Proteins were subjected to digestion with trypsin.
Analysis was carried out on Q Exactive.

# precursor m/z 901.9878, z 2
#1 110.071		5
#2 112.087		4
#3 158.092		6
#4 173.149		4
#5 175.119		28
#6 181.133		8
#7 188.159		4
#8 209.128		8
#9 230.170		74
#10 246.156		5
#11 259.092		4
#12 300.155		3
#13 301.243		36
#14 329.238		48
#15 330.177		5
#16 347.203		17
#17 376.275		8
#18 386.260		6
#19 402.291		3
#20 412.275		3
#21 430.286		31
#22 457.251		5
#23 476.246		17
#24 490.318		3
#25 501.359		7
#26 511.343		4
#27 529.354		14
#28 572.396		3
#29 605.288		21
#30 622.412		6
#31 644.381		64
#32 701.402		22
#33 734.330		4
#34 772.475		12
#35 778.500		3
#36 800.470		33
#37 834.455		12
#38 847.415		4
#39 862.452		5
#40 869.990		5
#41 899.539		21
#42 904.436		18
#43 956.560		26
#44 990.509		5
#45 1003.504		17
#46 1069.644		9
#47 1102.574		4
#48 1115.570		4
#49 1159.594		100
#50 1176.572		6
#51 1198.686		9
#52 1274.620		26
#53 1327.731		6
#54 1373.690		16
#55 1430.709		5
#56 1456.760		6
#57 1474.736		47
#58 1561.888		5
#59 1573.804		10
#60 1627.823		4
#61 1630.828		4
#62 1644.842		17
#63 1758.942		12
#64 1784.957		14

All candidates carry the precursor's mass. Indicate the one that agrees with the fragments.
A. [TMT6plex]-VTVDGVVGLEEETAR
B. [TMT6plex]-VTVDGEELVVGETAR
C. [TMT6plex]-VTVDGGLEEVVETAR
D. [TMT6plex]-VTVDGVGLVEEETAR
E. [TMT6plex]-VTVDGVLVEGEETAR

A fits best.

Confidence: 99%
Fragment matches: 112.087 is immonium R-NH3; 158.092 is y1-NH3; 175.119 is y1; 230.170 is intact tag; 246.156 is y2; 259.092 is int(EE); 300.155 is int(GLE); 301.243 is a1; 329.238 is b1; 330.177 is y3-NH3; 347.203 is y3; 402.291 is a2; 412.275 is b2-H2O; 430.286 is b2; 476.246 is y4; 501.359 is a3; 511.343 is b3-H2O; 529.354 is b3; 605.288 is y5; 644.381 is b4; 701.402 is b5; 734.330 is y6; 772.475 is a6; 800.470 is b6; 847.415 is y7; 899.539 is b7; 904.436 is y8; 956.560 is b8; 1003.504 is y9; 1069.644 is b9; 1102.574 is y10; 1159.594 is y11; 1198.686 is b10; 1274.620 is y12; 1327.731 is b11; 1373.690 is y13; 1456.760 is b12; 1474.736 is y14